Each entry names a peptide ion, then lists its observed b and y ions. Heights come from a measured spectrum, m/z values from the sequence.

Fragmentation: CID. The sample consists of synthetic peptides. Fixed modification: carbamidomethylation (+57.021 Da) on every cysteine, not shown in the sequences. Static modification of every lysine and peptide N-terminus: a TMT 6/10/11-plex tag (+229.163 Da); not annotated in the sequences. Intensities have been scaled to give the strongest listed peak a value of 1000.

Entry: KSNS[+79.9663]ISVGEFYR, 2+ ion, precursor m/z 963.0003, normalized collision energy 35
```
- peak_mz:338.182 intensity:20 annotation:y2
- peak_mz:429.211 intensity:10 annotation:y7^2+
- peak_mz:485.251 intensity:240 annotation:y3
- peak_mz:485.753 intensity:50 annotation:y8^2+
- peak_mz:587.428 intensity:250 annotation:b1
- peak_mz:614.293 intensity:60 annotation:y4
- peak_mz:656.357 intensity:50 annotation:b8^2+
- peak_mz:671.315 intensity:420 annotation:y5
- peak_mz:674.460 intensity:70 annotation:b2
- peak_mz:720.879 intensity:10 annotation:b9^2+
- peak_mz:770.383 intensity:190 annotation:y6
- peak_mz:788.503 intensity:180 annotation:b3
- peak_mz:794.413 intensity:20 annotation:b10^2+
- peak_mz:857.415 intensity:1000 annotation:y7
- peak_mz:875.945 intensity:120 annotation:b11^2+
- peak_mz:970.499 intensity:630 annotation:y8
- peak_mz:1068.585 intensity:30 annotation:b5
- peak_mz:1137.498 intensity:120 annotation:y9
- peak_mz:1155.618 intensity:20 annotation:b6
- peak_mz:1251.541 intensity:20 annotation:y10
- peak_mz:1254.686 intensity:60 annotation:b7
- peak_mz:1311.707 intensity:30 annotation:b8
- peak_mz:1338.573 intensity:90 annotation:y11
- peak_mz:1440.750 intensity:80 annotation:b9
- peak_mz:1587.818 intensity:20 annotation:b10
- peak_mz:1750.882 intensity:60 annotation:b11
```

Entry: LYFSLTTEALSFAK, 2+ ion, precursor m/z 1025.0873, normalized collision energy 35
```
- peak_mz:343.254 intensity:410 annotation:b1
- peak_mz:376.276 intensity:380 annotation:y1
- peak_mz:447.313 intensity:370 annotation:y2
- peak_mz:506.318 intensity:610 annotation:b2
- peak_mz:548.316 intensity:10 annotation:y8^2+
- peak_mz:594.381 intensity:320 annotation:y3
- peak_mz:598.840 intensity:30 annotation:y9^2+
- peak_mz:653.386 intensity:540 annotation:b3
- peak_mz:655.382 intensity:10 annotation:y10^2+
- peak_mz:681.413 intensity:790 annotation:y4
- peak_mz:740.418 intensity:740 annotation:b4
- peak_mz:772.432 intensity:10 annotation:y12^2+
- peak_mz:794.497 intensity:450 annotation:y5
- peak_mz:853.502 intensity:670 annotation:b5
- peak_mz:865.534 intensity:710 annotation:y6
- peak_mz:954.550 intensity:510 annotation:b6
- peak_mz:994.577 intensity:610 annotation:y7
- peak_mz:1055.597 intensity:130 annotation:b7
- peak_mz:1095.625 intensity:570 annotation:y8
- peak_mz:1184.640 intensity:530 annotation:b8
- peak_mz:1196.672 intensity:1000 annotation:y9
- peak_mz:1255.677 intensity:450 annotation:b9
- peak_mz:1309.756 intensity:380 annotation:y10
- peak_mz:1368.761 intensity:400 annotation:b10
- peak_mz:1396.788 intensity:580 annotation:y11
- peak_mz:1455.793 intensity:160 annotation:b11
- peak_mz:1543.857 intensity:510 annotation:y12
- peak_mz:1602.862 intensity:40 annotation:b12
- peak_mz:1673.899 intensity:190 annotation:b13
- peak_mz:1706.920 intensity:460 annotation:y13
```

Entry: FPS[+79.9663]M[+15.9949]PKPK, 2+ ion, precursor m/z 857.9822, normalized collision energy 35
```
- peak_mz:376.276 intensity:460 annotation:y1
- peak_mz:377.239 intensity:580 annotation:b1
- peak_mz:473.328 intensity:380 annotation:y2
- peak_mz:474.291 intensity:80 annotation:b2
- peak_mz:537.841 intensity:20 annotation:y5^2+
- peak_mz:621.340 intensity:1000 annotation:y6^2+
- peak_mz:621.822 intensity:300 annotation:b6^2+
- peak_mz:641.290 intensity:50 annotation:b3
- peak_mz:669.866 intensity:270 annotation:y7^2+
- peak_mz:670.348 intensity:420 annotation:b7^2+
- peak_mz:788.325 intensity:60 annotation:b4
- peak_mz:830.586 intensity:120 annotation:y3
- peak_mz:927.639 intensity:430 annotation:y4
- peak_mz:1074.675 intensity:260 annotation:y5
- peak_mz:1241.673 intensity:230 annotation:y6
- peak_mz:1242.636 intensity:120 annotation:b6
- peak_mz:1338.726 intensity:210 annotation:y7
- peak_mz:1339.689 intensity:50 annotation:b7
```

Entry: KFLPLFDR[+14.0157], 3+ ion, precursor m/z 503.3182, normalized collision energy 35
```
- peak_mz:189.135 intensity:170 annotation:y1
- peak_mz:294.218 intensity:70 annotation:b1^2+
- peak_mz:331.187 intensity:10 annotation:y5^2+
- peak_mz:367.752 intensity:320 annotation:b2^2+
- peak_mz:424.294 intensity:640 annotation:b3^2+
- peak_mz:451.230 intensity:30 annotation:y3
- peak_mz:472.820 intensity:70 annotation:b4^2+
- peak_mz:529.362 intensity:140 annotation:b5^2+
- peak_mz:564.314 intensity:20 annotation:y4
- peak_mz:587.428 intensity:30 annotation:b1
- peak_mz:602.897 intensity:80 annotation:b6^2+
- peak_mz:660.410 intensity:1000 annotation:b7^2+
- peak_mz:661.367 intensity:510 annotation:y5
- peak_mz:734.497 intensity:20 annotation:b2
- peak_mz:774.451 intensity:30 annotation:y6
- peak_mz:847.581 intensity:50 annotation:b3
- peak_mz:921.519 intensity:30 annotation:y7
```

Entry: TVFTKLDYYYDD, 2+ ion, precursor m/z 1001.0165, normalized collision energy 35
```
- peak_mz:331.218 intensity:20 annotation:b1
- peak_mz:412.135 intensity:10 annotation:y3
- peak_mz:430.286 intensity:40 annotation:b2
- peak_mz:575.198 intensity:70 annotation:y4
- peak_mz:577.355 intensity:40 annotation:b3
- peak_mz:632.389 intensity:560 annotation:b7^2+
- peak_mz:678.402 intensity:20 annotation:b4
- peak_mz:713.921 intensity:260 annotation:b8^2+
- peak_mz:738.262 intensity:20 annotation:y5
- peak_mz:786.377 intensity:20 annotation:y10^2+
- peak_mz:795.453 intensity:210 annotation:b9^2+
- peak_mz:876.984 intensity:280 annotation:b10^2+
- peak_mz:934.498 intensity:1000 annotation:b11^2+
- peak_mz:966.373 intensity:10 annotation:y7
- peak_mz:1035.660 intensity:30 annotation:b5
- peak_mz:1148.744 intensity:30 annotation:b6
- peak_mz:1263.771 intensity:90 annotation:b7
- peak_mz:1323.631 intensity:20 annotation:y8
- peak_mz:1424.678 intensity:30 annotation:y9
- peak_mz:1426.835 intensity:20 annotation:b8
- peak_mz:1571.747 intensity:40 annotation:y10
- peak_mz:1670.815 intensity:20 annotation:y11
```

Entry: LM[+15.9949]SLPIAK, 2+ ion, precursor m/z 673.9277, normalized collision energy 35
```
- peak_mz:329.228 intensity:10 annotation:y4^2+
- peak_mz:343.254 intensity:160 annotation:b1
- peak_mz:376.276 intensity:260 annotation:y1
- peak_mz:447.313 intensity:250 annotation:y2
- peak_mz:490.290 intensity:130 annotation:b2
- peak_mz:577.322 intensity:140 annotation:b3
- peak_mz:657.450 intensity:1000 annotation:y4
- peak_mz:690.406 intensity:460 annotation:b4
- peak_mz:770.534 intensity:120 annotation:y5
- peak_mz:787.459 intensity:20 annotation:b5
- peak_mz:857.566 intensity:130 annotation:y6
- peak_mz:900.543 intensity:120 annotation:b6
- peak_mz:971.580 intensity:150 annotation:b7
- peak_mz:1004.601 intensity:150 annotation:y7
```

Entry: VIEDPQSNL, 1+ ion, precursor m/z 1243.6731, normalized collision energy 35
```
- peak_mz:442.323 intensity:50 annotation:b2
- peak_mz:558.288 intensity:30 annotation:y5
- peak_mz:571.365 intensity:110 annotation:b3
- peak_mz:686.392 intensity:1000 annotation:b4
- peak_mz:911.504 intensity:70 annotation:b6
- peak_mz:915.442 intensity:20 annotation:y8
- peak_mz:998.536 intensity:50 annotation:b7
- peak_mz:1112.578 intensity:130 annotation:b8
```